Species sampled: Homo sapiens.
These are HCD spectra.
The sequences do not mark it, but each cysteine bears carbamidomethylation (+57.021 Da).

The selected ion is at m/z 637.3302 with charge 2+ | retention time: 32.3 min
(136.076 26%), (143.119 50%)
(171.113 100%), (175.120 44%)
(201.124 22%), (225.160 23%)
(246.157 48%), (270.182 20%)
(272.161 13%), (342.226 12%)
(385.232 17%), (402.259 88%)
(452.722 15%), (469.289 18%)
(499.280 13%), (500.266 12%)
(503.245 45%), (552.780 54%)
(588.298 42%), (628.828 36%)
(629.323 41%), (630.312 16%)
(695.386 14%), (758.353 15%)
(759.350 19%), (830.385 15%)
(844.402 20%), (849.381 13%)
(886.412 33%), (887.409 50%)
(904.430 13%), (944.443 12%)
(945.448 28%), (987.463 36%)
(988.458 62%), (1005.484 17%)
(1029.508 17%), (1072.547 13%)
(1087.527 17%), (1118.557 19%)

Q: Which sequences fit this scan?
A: VAVTGAEEDRAR, confident, 99%

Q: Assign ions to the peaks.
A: {"143.119": "a2", "171.113": "b2", "175.120": "y1", "201.124": "int(VT)", "246.157": "y2", "270.182": "b3", "272.161": "int(AVT)", "385.232": "y3-17", "402.259": "y3", "758.353": "y6-17", "886.412": "y8-17"}

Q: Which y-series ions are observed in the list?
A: y1, y2 and y3.

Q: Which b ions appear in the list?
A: b2 and b3.